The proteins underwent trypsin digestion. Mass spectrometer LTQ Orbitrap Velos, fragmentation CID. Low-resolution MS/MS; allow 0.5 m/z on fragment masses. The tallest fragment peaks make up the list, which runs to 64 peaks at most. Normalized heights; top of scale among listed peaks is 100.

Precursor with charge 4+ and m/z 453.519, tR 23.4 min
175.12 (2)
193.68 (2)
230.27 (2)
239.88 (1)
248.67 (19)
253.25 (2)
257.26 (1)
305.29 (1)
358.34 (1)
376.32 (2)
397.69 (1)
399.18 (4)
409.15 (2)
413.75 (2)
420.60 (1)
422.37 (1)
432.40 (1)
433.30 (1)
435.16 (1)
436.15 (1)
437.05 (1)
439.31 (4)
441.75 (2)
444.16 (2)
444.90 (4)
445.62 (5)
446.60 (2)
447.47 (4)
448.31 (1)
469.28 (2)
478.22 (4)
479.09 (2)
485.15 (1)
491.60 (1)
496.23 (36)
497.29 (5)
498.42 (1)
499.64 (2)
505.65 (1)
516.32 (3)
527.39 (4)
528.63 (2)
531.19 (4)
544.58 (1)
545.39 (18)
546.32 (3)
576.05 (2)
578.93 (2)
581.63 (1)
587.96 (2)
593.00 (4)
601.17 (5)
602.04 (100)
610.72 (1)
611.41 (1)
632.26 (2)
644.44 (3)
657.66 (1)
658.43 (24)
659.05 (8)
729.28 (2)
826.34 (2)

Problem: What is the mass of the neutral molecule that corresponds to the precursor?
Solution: 1810.047 Da, i.e. (m/z − 1.00728) × 4.

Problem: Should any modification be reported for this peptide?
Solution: Affirmative: a TMT 6/10/11-plex tag on the N-terminus.

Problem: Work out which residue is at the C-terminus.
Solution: Arginine (R).

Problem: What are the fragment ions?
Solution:
  175.12 y1
  248.67 y4++
  399.18 y3
  478.22 y4-H2O
  479.09 y4-H2O isotope
  496.23 y4
  497.29 y4 isotope
  545.39 b8++
  593.00 b9-H2O++
  602.04 b9++
  658.43 b10++

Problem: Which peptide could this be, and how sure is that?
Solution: (tmt)-AVQEHPVVLLPSHR, probability 99%

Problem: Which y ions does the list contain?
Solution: y1, y3 and y4.

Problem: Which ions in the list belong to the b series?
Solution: b8, b9 and b10.